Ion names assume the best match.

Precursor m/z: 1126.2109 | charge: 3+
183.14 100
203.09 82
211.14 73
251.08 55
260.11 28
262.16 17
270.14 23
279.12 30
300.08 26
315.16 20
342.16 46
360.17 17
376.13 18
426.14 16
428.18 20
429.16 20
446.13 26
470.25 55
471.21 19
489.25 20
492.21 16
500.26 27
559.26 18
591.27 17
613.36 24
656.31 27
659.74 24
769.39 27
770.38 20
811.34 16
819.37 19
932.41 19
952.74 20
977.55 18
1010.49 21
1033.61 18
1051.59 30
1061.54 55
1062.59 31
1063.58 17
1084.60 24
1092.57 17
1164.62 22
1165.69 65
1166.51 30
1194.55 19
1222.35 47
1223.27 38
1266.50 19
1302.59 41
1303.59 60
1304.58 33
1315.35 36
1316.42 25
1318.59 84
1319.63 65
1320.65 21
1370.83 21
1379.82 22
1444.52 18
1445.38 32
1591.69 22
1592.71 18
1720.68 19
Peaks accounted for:
  270.14 y2
  500.26 y4
  613.36 y5
  977.55 y8
  1092.57 y9
  1318.59 y11
  1591.69 y13
  1720.68 y14
  1010.49 y17++
  1165.69 y19++
  1222.35 y20++
  1315.35 y21++
  1033.61 y25+++
  279.12 b2
  376.13 b3
  489.25 b4
  251.08 a2
  1319.63 y11 isotope
  1592.71 y13 isotope
Assignment: FMPIMQWLYFDALEC[Carbamidomethyl]LPEDK[Label:13C(6)15N(2)]EVLTEDK[Label:13C(6)15N(2)], almost certain, 99%
Modified residues: carbamidomethylation on C15, a heavy SILAC label on K20 and a heavy SILAC label on K27
Chemical formula: C142[13C]12H230N28[15N]4O46S3
Calculated mass: 3375.6088 Da
Matched intensity: 32%
Protein: Ubiquitin-like modifier-activating enzyme 1 (UBA1, P22314)
Protein positions: 417-443
Species: Homo sapiens
Neutral mass: 3375.611 Da

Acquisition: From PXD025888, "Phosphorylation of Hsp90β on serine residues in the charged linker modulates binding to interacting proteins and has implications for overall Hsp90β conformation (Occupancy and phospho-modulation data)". The sample was prepared from Homo sapiens. Recorded on Orbitrap Fusion. MS2 resolution: low (0.5 m/z tolerance).